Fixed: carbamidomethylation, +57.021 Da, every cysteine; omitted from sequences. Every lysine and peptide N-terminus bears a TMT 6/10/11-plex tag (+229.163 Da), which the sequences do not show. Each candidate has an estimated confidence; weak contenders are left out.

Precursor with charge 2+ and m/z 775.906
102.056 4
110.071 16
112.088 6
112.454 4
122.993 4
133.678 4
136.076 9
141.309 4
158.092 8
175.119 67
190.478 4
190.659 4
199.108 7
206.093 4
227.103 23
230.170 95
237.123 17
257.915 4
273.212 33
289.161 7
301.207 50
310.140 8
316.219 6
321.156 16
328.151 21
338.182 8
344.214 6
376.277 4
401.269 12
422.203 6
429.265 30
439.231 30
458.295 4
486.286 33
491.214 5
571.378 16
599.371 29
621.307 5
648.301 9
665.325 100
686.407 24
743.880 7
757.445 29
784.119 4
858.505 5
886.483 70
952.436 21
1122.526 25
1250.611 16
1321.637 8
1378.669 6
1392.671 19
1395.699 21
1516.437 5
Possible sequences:
1. AQGISAEPQ[Deamidated]TYR - 98%
Chemical formula: C64[13C]4H108N17[15N]O23
Monoisotopic mass: 1549.7939 Da
Protein: cGMP-dependent protein kinase 1 (PRKG1, Q13976)
Taxon: Homo sapiens
Observed mass: 1549.797 Da
Fragment annotation:
102.056 4 immonium E
110.071 16 ?
112.088 6 immonium R-NH3
112.454 4 ?
122.993 4 ?
133.678 4 ?
136.076 9 immonium Y
141.309 4 ?
158.092 8 y1-NH3
175.119 67 y1
190.478 4 ?
190.659 4 ?
199.108 7 int EP-CO
206.093 4 ?
227.103 23 int EP
230.170 95 tag ion
237.123 17 ?
257.915 4 ?
273.212 33 a1
289.161 7 ?
301.207 50 b1
310.140 8 int PQ[Deamidated]T-H2O
316.219 6 ?
321.156 16 y2-NH3
328.151 21 int PQ[Deamidated]T
338.182 8 y2
344.214 6 ?
376.277 4 ?
401.269 12 a2
422.203 6 y3-NH3
429.265 30 b2
439.231 30 y3
458.295 4 a3
486.286 33 b3
491.214 5 int PQ[Deamidated]TY
571.378 16 a4
599.371 29 b4
621.307 5 ?
648.301 9 y5-NH3
665.325 100 y5
686.407 24 b5
743.880 7 ?
757.445 29 b6
784.119 4 ?
858.505 5 ?
886.483 70 b7
952.436 21 y8
1122.526 25 ?
1250.611 16 y11
1321.637 8 ?
1378.669 6 ?
1392.671 19 ?
1395.699 21 ?
1516.437 5 ?

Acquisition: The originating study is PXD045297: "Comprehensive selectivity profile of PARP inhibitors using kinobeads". Material from Homo sapiens was analysed. Lysate mix (HEK293, K-562, placenta, HepG2) incubated with kinobeads and inhibitor dose series (30 uM start, 5-fold dilution); TMT labelled, no offline fractionation, Orbitrap LC-MS/MS. Recorded for this sample: material: lysate mix of HEK293, K-562, HepG2 cells and placenta; method: kinobeads pull-down, TMT labelled. The sample was digested using trypsin.